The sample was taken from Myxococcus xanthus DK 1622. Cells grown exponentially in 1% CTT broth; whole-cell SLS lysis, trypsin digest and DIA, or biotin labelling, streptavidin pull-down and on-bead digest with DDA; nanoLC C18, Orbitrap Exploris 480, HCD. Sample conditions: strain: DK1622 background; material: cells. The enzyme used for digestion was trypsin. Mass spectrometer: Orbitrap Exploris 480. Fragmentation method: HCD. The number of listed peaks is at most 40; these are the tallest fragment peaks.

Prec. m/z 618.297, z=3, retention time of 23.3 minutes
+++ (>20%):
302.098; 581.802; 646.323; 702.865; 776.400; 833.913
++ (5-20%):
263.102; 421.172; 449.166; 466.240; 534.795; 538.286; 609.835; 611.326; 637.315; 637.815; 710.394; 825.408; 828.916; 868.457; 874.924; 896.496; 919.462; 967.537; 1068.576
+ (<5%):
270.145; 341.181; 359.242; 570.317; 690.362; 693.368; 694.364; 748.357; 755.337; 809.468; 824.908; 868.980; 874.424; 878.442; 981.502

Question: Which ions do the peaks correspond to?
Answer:
ion	m/z
y12(2+)	702.865
y11(2+)	646.323
y14(2+)	833.913
b3	302.098
y10(2+)	581.802
y13(2+)	776.400
y8	919.462
y11-17(2+)	637.815
b4	449.166
a4	421.172
y11-18(2+)	637.315
y4	466.240
y14-18(2+) isotope	825.408
y9(2+)	538.286
internal DF	263.102
y6	693.368
y14-18(2+)	824.908

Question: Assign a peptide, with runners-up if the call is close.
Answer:
1. DADFLESRPENLGYAR - 99%

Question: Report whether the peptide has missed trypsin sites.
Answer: None were missed.